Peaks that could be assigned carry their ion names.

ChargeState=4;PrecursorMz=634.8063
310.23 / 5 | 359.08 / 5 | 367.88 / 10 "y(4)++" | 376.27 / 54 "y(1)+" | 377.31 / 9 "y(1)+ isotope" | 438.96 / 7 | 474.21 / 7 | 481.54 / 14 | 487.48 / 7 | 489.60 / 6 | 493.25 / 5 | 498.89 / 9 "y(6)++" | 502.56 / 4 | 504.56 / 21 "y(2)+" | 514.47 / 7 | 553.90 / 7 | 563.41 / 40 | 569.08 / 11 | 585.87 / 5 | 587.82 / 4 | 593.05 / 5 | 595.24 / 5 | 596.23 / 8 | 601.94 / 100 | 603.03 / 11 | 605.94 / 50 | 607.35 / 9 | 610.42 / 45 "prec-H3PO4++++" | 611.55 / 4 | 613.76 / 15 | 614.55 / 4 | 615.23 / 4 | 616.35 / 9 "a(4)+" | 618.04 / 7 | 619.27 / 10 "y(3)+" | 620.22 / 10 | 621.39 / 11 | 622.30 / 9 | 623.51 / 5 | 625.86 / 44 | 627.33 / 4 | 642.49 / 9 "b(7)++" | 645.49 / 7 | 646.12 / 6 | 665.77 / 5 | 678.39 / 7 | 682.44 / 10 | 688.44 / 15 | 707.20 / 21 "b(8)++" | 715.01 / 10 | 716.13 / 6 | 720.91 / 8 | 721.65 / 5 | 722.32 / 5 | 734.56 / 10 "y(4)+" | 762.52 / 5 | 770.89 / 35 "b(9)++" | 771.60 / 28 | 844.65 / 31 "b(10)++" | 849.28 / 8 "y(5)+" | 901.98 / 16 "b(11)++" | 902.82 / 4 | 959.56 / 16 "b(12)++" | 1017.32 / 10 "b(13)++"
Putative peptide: [TMT6plex]-LDGES[Phospho]DK[TMT6plex]EQFDDDQK[TMT6plex]
Confidence: firm, 99%
Modifications: a TMT 6/10/11-plex tag on the N-terminus, phosphorylation on S5, a TMT 6/10/11-plex tag on K7 and a TMT 6/10/11-plex tag on K15
Formula: C96[13C]12H170N22[15N]3O42P
Precursor error: -1.0 ppm
Share of listed intensity explained: 37%
Backbone bonds with an ion: 8 of 14
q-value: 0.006
Observed mass: 2535.196 Da
Order not fixed by the main ion series: L1-K7

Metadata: Biological source: Mus musculus. The study asks how striatal RasGRP1 contributes to L-DOPA-induced dyskinesia in a 6-hydroxydopamine lesioned mouse model of Parkinson disease. Striatum from wild type and RasGRP1 knockout mice treated with L-DOPA was analysed by TMT-labelled phosphoproteomics, with both genotypes multiplexed in each plex. Experimental condition: material: striatum; treatment: L-DOPA; extract: phosphopeptide enrichment (Fe-NTA). Digestion of the proteins employed trypsin. Spectra from Orbitrap Fusion, fragmentation method CID. Fragment masses are of low resolution, good to about 0.5 m/z.